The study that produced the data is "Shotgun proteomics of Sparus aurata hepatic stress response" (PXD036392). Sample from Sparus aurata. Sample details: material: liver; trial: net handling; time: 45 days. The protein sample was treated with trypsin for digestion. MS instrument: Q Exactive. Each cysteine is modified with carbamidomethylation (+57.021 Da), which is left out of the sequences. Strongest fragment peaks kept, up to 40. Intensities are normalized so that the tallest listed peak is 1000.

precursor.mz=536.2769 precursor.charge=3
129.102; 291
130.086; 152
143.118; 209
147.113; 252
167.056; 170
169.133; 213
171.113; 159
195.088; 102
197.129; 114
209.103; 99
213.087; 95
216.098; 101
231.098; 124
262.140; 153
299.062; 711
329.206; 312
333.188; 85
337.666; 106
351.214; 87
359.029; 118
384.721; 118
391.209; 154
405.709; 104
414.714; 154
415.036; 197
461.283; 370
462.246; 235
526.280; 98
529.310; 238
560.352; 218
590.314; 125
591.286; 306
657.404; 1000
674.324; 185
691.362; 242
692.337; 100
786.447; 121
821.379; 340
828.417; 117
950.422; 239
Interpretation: HGPVAETEEPVTGRK 99%
Molecular formula: C68H111N21O24 | Theoretical neutral mass: 1605.8111 Da | Matched intensity: 66% | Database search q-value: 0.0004 | Source protein: Phenylalanine-4-hydroxylase (PAH, A0A671WTF0) | Taxon: Sparus aurata | Neutral mass: 1605.809 Da | Stretches of unproven order: H1-G2, P3-V4, T12-R14
Identified fragments:
129.10 → y1-18
130.09 → y1-17
143.12 → int VA-28
147.11 → y1
169.13 → int PV-28
171.11 → int VA
195.09 → b2
197.13 → int PV
213.09 → int ET-18
231.10 → int ET
329.21 → y6(2+)
337.67 → b7-18(2+)
384.72 → y7-18(2+)
391.21 → b4
461.28 → y4
462.25 → b5
560.35 → y5
591.29 → b6
657.40 → y6
674.32 → b7-18
692.34 → b7
786.45 → y7
821.38 → b8
950.42 → b9